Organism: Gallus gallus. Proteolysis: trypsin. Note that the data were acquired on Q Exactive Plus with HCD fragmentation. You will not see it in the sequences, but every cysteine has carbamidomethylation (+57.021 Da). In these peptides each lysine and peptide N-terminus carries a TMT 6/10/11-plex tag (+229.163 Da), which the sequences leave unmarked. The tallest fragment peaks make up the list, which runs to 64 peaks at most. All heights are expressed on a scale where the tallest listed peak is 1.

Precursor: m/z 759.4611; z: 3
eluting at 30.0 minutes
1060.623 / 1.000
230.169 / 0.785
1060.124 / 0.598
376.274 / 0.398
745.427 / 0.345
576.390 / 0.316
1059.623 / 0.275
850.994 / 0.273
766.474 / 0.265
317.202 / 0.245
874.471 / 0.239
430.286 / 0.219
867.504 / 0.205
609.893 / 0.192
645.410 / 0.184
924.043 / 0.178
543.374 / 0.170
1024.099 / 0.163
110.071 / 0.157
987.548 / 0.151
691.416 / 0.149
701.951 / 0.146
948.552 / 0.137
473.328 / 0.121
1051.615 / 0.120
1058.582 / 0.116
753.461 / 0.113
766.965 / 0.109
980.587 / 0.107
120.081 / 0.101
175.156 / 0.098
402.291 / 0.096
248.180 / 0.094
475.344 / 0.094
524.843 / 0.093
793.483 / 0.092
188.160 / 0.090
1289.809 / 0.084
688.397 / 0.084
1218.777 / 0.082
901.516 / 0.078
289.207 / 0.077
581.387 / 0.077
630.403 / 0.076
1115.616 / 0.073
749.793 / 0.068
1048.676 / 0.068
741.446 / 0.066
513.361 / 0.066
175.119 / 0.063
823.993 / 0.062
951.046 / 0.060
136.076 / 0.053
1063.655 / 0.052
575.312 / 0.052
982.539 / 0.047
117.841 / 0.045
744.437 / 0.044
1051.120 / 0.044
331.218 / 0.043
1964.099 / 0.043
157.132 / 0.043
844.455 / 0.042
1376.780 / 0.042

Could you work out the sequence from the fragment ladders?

The precursor, m/z 759.4611 with charge state 3+, has neutral mass 2275.361 Da.

Reading from the C-terminal end, the y series starts at water plus a proton (19.018):
y1 376.274: +357.256 = K(+229.16)
y2 475.344: +99.070 = V
y3 576.390: +101.046 = T
y4 691.416: +115.026 = D
y5 1048.676: +357.260 = K(+229.16)
y7 1218.777: +170.101 = a gap that fits A + V, or G + L/I (order open)
y8 1289.809: +71.032 = A
How far from the last y ion to MH+? 986.56 = a stretch that the mass alone does not identify

Starting from a proton (1.007), the b series reads from the N-terminus:
b1 317.202: +316.195 = S with the terminal +229.16
b2 430.286: +113.084 = L/I
b3 543.374: +113.088 = L/I
b4 630.403: +87.029 = S
b5 745.427: +115.024 = D
b6 874.471: +129.044 = E
b7 987.548: +113.077 = L/I
b8 1058.582: +71.034 = A
b9 1115.616: +57.034 = G

Joining the ladders at b 1115.616 and y 1048.676: 113.08 = L/I

SILSDEIAGLKDTVK is the matched peptide, and its calculated mass is 2275.361 Da. Telling L from I takes more than these masses.

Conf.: high
Fragment matches:
230.169,tag ion
289.207,a1
317.202,b1
376.274,y1
402.291,a2
430.286,b2
475.344,y2
524.843,y5 2+
543.374,b3
576.390,y3
581.387,y6 2+
609.893,y7 2+
630.403,b4
645.410,y8 2+
691.416,y4
701.951,y9 2+
745.427,b5
753.461,precursor-H2O 3+
766.474,y10 2+
793.483,b11 2+
823.993,y11 2+
850.994,b12 2+
867.504,y12 2+
874.471,b6
901.516,b13 2+
924.043,y13 2+
951.046,b14 2+
980.587,y14 2+
987.548,b7
1048.676,y5
1058.582,b8
1115.616,b9
1218.777,y7
1289.809,y8